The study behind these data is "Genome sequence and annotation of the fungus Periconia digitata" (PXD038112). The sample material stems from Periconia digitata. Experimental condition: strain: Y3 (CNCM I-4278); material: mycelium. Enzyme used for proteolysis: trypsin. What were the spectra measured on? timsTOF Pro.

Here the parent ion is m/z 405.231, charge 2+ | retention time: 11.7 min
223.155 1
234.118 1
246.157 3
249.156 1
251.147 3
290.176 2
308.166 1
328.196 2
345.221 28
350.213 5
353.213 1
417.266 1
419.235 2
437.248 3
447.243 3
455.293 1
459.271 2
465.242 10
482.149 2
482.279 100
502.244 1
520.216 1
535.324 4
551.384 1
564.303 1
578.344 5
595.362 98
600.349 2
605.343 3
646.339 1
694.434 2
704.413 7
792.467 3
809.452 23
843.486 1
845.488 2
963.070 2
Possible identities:
- DVLHVAR 0.99
Modifications: none | Elemental formula: C35H60N12O10 | Calculated mass: 808.4555 Da | Share of listed intensity explained: 84% | Backbone bonds with an ion: 5 of 6 | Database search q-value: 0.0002 | Organism: Periconia digitata | Order not fixed by the main ion series: A6-R7
Assignments:
223.155 1 internal LH-CO
234.118 1 ?
246.157 3 y_2
249.156 1 ?
251.147 3 internal LH
290.176 2 ?
308.166 1 ?
328.196 2 y_3-NH3
345.221 28 y_3
350.213 5 internal VLH
353.213 1 ?
417.266 1 ?
419.235 2 ?
437.248 3 a_4
447.243 3 ?
455.293 1 ?
459.271 2 ?
465.242 10 b_4
482.149 2 ?
482.279 100 y_4
502.244 1 ?
520.216 1 ?
535.324 4 ?
551.384 1 ?
564.303 1 b_5
578.344 5 ?
595.362 98 y_5
600.349 2 ?
605.343 3 ?
646.339 1 ?
694.434 2 y_6
704.413 7 ?
792.467 3 ?
809.452 23 p
843.486 1 ?
845.488 2 ?
963.070 2 ?